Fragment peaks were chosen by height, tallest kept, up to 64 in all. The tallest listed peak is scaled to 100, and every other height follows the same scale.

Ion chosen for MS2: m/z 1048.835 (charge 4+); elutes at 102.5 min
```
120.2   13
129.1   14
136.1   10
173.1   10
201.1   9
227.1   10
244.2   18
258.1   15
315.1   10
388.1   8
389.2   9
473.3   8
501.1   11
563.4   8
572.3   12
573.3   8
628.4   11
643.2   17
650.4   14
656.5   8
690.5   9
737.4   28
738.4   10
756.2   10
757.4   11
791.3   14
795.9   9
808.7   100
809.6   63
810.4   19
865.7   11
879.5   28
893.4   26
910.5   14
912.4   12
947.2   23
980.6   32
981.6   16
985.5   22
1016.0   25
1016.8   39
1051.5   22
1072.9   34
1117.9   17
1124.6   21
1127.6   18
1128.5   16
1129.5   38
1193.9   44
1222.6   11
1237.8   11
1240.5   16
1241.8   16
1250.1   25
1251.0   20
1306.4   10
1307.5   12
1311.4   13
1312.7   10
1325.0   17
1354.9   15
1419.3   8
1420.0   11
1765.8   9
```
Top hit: GKEIDIDDVAAINPELLQ[+0.9840]LLPLRPKDSLPLQENVTVPK
Reliability: 10%
Lower-ranked matches: GKEIDIDDVAAINPELLQLLPLRPKDSLPLQEN[+0.9840]VTVPK [5%]; GKEIDIDDVAAINPELLQLLPLRPKDSLPLQ[+0.9840]ENVTVPK [5%]; GKEIDIDDVAAINPELLQLLPLRPKDSLPLQENVTVPK selected as M+1 [5%]; another sequence or form [75%]
Neutral mass: 4191.311 Da
Peak annotations (first sequence): 129.1 y1-H2O, 227.1 y2-NH3, 244.2 y2, 315.1 b3, 628.4 a6, 656.5 b6, 791.3 b15++, 947.2 y25+++, 985.5 b9, 1072.9 y19++, 1124.6 y10, 1127.6 b11, 1128.5 b11 iso1, 1129.5 y20++, 1193.9 y21++, 1237.8 y11, 1240.5 b12, 1420.0 y25++

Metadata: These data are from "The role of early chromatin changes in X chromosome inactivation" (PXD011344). The sample analysed here came from Mus musculus. Experimental condition: strain: TX1072 female embryonic stem cell line or derived clone; material: embryonic stem cell nuclear extract; extract: anti-FLAG immunoprecipitation, on-bead digest. Protein digestion was performed with trypsin. Data were collected with HCD fragmentation on Orbitrap Fusion. The fragment scans are low resolution (about ±0.5 m/z).